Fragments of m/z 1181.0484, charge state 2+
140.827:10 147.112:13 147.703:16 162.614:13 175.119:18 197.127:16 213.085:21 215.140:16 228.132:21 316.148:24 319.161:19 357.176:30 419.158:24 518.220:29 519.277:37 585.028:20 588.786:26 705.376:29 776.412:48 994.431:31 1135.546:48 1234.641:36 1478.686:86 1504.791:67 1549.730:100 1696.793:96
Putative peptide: VTDMAFFAEDVDMLASVSLDGK
Posterior probability: 0.99
Cleavages seen: 12 of 21; Neutral mass: 2360.082 Da; Residues the ladder does not order: V1-D3, M4-A5, E9-D10, D12-L14, S16-V17, S18-L19, D20-G21
Fragment ions:
m/z 147.112: y1
m/z 316.148: b3
m/z 319.161: y3
m/z 419.158: internal TDMA
m/z 518.220: b5
m/z 519.277: y5
m/z 705.376: y7
m/z 776.412: y8
m/z 994.431: b9-H2O
m/z 1135.546: y11
m/z 1234.641: y12
m/z 1478.686: y14
m/z 1549.730: y15
m/z 1696.793: y16

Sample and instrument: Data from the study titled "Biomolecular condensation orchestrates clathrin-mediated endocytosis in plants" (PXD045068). Sample from Arabidopsis thaliana. The sample: strain: PSB-D; material: cell suspension culture. Proteolysis: trypsin. Measured on Q Exactive.